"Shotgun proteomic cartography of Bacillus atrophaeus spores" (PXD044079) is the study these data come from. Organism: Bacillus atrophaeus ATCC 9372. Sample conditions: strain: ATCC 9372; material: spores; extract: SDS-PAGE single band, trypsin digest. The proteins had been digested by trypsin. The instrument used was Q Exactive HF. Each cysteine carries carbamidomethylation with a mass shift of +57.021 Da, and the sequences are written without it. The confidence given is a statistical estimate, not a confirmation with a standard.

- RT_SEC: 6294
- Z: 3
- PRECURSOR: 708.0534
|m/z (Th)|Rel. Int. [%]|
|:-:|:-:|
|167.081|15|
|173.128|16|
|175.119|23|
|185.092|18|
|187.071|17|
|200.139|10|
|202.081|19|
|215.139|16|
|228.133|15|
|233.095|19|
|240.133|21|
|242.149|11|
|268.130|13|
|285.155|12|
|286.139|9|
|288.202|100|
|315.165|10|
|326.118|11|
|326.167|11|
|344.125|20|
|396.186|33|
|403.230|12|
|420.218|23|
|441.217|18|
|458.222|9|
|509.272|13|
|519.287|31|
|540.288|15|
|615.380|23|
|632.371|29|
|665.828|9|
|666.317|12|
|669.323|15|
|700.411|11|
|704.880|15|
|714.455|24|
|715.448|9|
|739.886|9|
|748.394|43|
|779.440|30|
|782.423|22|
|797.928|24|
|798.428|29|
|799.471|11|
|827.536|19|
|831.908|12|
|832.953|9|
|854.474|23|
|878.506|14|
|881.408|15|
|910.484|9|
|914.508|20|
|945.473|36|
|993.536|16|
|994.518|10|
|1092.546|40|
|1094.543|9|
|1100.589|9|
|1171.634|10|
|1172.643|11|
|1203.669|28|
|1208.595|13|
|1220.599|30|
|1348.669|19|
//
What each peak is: 175.119 y1, 420.218 y4, 458.222 b4, 519.287 y5, 632.371 y6, 779.440 y7, 878.506 y8, 993.536 y9, 1203.669 y11
Shortlist:
1. EAKEYGLKPLDVFLVSASR: 99%
Mods: none; Formula: C97H156N24O29; Monoisotopic mass: 2121.1470 Da; Share of listed intensity explained: 17%; Cleavages seen: 9 of 18; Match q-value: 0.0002; Protein: GTP-binding protein YqeH (BATR1942_11155, A0ABM5LZ54); Species: Bacillus atrophaeus
Further peaks fit a co-eluting peptide: EGVQLVSGGTDNHLVLVDLR, charge 3, m/z 707.72; its peaks: 187.071 b2, 286.139 b3, 288.202 y2, 403.230 y3, 615.380 y5, 827.536 y7